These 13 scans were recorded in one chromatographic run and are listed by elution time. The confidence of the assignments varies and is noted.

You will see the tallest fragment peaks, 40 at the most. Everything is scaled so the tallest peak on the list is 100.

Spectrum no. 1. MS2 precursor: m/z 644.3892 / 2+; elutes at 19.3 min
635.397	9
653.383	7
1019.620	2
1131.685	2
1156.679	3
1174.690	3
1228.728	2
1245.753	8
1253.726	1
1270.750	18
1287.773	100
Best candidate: RPRKDPLRHL, good, 90%
Fragment annotation: y5 (635.397), b5 (653.383), b8 (1019.620), b9 (1156.679), parent (1287.773)

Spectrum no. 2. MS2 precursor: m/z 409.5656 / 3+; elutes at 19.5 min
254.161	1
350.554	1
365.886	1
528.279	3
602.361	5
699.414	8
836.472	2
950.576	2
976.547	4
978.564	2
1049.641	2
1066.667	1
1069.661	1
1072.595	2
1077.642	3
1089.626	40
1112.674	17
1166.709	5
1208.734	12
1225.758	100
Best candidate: HPRHGLPGVGVT, fair, 65%; alternatively KSLKGNAHALST, speculative, 10%; alternatively anything else, speculative, 25%
Fragment annotation, taking the likeliest candidate: b4 (528.279), y8 (699.414), y9 (836.472), y11-NH3 (1072.595), y11 (1089.626)

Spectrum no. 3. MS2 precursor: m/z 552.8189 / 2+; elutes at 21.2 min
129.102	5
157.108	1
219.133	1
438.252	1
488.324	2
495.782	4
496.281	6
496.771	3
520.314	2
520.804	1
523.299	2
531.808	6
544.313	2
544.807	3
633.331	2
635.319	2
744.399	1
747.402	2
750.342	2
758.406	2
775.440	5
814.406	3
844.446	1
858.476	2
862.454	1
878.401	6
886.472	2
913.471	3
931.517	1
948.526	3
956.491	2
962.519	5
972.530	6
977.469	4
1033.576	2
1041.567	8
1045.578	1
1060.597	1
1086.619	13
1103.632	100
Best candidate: RPHRVEPTL, good, 90%
Fragment annotation: parent-NH3 2+ (544.313), b6-NH3 (758.406), b6 (775.440), y8-NH3 (931.517), y8 (948.526), b8-NH3 (956.491)

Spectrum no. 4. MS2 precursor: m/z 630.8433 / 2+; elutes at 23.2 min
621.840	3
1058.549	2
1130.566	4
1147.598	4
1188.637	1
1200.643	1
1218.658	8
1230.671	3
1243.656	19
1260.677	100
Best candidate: SPREFRERAL, tentative, 60%; alternatively anything else, tentative, 40%
Fragment annotation: parent-H2O 2+ (621.840), b8 (1058.549), parent (1260.677)

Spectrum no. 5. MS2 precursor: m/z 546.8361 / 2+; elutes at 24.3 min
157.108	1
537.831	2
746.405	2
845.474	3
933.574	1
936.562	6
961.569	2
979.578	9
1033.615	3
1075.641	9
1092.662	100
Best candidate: RPPQRQVVL, good, 90%
Fragment annotation: parent-H2O 2+ (537.831), b6-NH3 (746.405), b7-NH3 (845.474), a8 (933.574), y8 (936.562), b8 (961.569), parent (1092.662)

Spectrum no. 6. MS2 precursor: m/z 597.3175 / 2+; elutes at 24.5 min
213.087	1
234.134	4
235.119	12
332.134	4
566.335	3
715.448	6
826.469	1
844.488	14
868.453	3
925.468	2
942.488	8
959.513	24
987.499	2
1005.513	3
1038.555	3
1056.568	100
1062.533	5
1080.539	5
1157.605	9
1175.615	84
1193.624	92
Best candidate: HPDEKRLEGL, firm, 99%
Fragment annotation: int(PD) (213.087), b2 (235.119), b3-H2O (332.134), y6 (715.448), y7 (844.488), y8-NH3 (942.488), y8 (959.513), b8-H2O (987.499), b8 (1005.513), y9-H2O (1038.555), y9 (1056.568), b9 (1062.533), parent (1193.624)

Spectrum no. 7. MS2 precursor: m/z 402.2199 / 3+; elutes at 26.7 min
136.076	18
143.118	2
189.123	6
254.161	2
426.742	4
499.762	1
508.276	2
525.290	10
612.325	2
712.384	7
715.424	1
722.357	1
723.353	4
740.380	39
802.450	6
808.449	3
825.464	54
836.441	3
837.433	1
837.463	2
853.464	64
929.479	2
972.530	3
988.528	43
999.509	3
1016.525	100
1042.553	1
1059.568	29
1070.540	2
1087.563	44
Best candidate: RPRDSQLYAV, firm, 99%
Fragment annotation: immonium Y (136.076), y2 (189.123), b2 (254.161), b8-H2O 2+ (499.762), b4 (525.290), b5 (612.325), a6 (712.384), b6-NH3 (723.353), b6 (740.380), a7 (825.464), b7-NH3 (836.441), b7 (853.464), a8 (988.528), b8-NH3 (999.509), b8 (1016.525), a9 (1059.568), b9-NH3 (1070.540), b9 (1087.563)

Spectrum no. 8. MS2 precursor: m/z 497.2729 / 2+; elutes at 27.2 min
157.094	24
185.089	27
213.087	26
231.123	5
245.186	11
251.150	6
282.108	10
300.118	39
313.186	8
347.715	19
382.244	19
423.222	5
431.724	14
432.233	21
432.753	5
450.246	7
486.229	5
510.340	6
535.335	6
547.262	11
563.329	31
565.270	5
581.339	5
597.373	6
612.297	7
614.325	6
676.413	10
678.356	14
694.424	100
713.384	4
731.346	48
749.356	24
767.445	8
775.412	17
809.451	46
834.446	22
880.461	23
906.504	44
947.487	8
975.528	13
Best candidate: SPDPSKHLL, firm, 99%
Fragment annotation: int(PD) (213.087), y2 (245.186), int(HL) (251.150), b3-H2O (282.108), b3 (300.118), int(PSK) (313.186), y6 2+ (347.715), y3 (382.244), b8 2+ (431.724), int(PSKH) (450.246), y4 (510.340), int(PSKHL) (563.329), y5 (597.373), b6 (612.297), y6-H2O (676.413), y6 (694.424), b7-H2O (731.346), b7 (749.356), y7 (809.451), y8 (906.504)

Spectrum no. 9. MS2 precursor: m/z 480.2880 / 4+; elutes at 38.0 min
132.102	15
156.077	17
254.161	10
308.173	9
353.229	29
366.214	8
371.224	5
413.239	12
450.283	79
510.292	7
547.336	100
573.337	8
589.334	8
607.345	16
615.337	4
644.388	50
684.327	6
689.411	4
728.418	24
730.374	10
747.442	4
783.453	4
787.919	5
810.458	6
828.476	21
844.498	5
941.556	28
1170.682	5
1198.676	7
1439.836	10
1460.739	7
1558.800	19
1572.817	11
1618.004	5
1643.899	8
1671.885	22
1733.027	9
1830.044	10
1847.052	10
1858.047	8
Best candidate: ANDLKLLRHHLQIPIH, good, 90%
Fragment annotation: y1 (156.077), y3 (366.214), y5 (607.345), a10 (1170.682), b10 (1198.676), b12 (1439.836), y13 (1618.004), y14 (1733.027), y15-NH3 (1830.044), y15 (1847.052)
Further peaks fit a co-eluting peptide: RPVPPPPSL [z=2] - y1 (132.102), b2 (254.161), b3 (353.229), y4 (413.239), b4 (450.283), y5 (510.292), b5 (547.336), b6 (644.388), b8 (828.476)

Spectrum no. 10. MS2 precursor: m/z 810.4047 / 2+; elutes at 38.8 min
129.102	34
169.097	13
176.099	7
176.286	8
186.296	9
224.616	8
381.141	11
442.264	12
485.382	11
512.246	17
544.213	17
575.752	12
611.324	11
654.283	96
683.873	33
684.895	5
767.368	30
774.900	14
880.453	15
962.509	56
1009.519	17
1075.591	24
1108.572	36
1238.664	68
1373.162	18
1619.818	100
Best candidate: APNTQVEILPQGHES, firm, 99%
Fragment annotation: b2 (169.097), b5 (512.246), y6 (654.283), y7 (767.368), y8 (880.453), y10 (1108.572)

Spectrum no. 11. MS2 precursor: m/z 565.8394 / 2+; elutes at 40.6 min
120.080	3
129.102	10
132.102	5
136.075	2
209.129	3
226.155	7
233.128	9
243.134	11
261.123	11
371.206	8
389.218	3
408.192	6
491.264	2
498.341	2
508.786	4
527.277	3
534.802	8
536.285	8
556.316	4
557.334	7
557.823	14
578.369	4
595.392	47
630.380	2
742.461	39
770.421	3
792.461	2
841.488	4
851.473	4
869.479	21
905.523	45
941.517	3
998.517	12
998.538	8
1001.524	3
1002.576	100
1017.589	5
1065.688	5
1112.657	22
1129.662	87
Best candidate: KPYFPPRIL, firm, 99%
Fragment annotation: immonium F (120.080), y1 (132.102), immonium Y (136.075), b2-NH3 (209.129), b2 (226.155), int(PY-CO) (233.128), int(PY) (261.123), b3-H2O (371.206), b3 (389.218), int(PYF) (408.192), y4 (498.341), b4 (536.285), y5-NH3 (578.369), y5 (595.392), y6 (742.461), y7 (905.523), y8 (1002.576)

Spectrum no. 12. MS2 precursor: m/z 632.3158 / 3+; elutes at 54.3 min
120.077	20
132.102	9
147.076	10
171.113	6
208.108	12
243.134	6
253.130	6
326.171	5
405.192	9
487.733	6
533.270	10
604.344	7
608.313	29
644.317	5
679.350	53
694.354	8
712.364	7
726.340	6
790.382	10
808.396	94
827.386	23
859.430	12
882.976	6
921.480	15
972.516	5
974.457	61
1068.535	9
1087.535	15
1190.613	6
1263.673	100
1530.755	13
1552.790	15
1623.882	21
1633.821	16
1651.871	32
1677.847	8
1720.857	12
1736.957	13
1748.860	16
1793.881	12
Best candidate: DPEREVTFLEASRFAQ, firm, 99%
Fragment annotation: y1 (147.076), int(LE) (243.134), b7-H2O 2+ (405.192), b8 2+ (487.733), y5 (608.313), b11 2+ (644.317), y6 (679.350), int(PEREVT) (712.364), b6 (726.340), y7-H2O (790.382), y7 (808.396), b7 (827.386), y8 (921.480), b8 (974.457), y9 (1068.535), b9 (1087.535), b13 (1530.755), a15 (1720.857), b15 (1748.860)

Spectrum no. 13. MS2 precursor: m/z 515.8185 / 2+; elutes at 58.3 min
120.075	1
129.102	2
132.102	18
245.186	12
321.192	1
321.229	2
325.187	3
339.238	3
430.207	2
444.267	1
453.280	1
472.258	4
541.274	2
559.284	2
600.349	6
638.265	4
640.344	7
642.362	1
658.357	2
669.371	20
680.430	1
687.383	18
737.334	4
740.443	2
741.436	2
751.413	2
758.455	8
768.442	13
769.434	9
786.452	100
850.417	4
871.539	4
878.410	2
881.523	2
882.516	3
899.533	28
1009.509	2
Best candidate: KPINFSVIL, firm, 99%
Fragment annotation: y1 (132.102), y2 (245.186), b3-H2O (321.229), int(PIN) (325.187), b3 (339.238), b4 (453.280), int(PINF) (472.258), int(PINFS) (559.284), b5 (600.349), int(PINFSV) (658.357), b6-H2O (669.371), b6 (687.383), a7 (758.455), b7-H2O (768.442), b7 (786.452), a8 (871.539), b8-H2O (881.523), b8 (899.533)

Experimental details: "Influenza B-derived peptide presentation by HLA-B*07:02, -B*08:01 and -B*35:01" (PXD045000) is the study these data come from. Sampled organism(s): Homo sapiens. These are peptides measured without any protease digest. Data were collected on Q Exactive.